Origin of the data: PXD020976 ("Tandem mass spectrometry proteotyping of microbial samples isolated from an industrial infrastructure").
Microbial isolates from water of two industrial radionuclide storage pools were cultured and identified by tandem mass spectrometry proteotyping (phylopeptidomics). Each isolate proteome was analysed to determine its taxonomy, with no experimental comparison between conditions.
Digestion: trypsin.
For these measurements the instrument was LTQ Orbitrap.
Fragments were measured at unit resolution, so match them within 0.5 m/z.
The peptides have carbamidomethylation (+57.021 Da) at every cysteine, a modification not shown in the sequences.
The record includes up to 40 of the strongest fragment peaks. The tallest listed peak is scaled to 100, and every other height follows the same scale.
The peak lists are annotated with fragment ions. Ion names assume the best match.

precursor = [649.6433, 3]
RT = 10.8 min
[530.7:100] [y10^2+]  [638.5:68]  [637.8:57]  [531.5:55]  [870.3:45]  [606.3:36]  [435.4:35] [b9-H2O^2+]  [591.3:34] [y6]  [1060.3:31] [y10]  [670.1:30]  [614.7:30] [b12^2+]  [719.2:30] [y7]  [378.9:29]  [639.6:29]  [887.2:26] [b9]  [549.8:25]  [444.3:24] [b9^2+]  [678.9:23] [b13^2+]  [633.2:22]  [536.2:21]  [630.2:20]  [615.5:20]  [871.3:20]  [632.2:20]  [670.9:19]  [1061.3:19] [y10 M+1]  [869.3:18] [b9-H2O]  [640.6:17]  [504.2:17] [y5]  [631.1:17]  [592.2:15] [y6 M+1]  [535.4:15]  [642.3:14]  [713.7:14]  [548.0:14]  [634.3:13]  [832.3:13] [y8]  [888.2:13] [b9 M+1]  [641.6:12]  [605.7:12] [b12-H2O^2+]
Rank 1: QGAHHAGDIPMLQSDANGK
Conf.: probable
Runners-up: none close
Modified residues: none
Chemical formula: C80H127N27O28S
Monoisotopic mass: 1945.9065 Da
Precursor mass error: +0.8 ppm
Explained intensity: 41%
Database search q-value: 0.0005
Observed mass: 1945.908 Da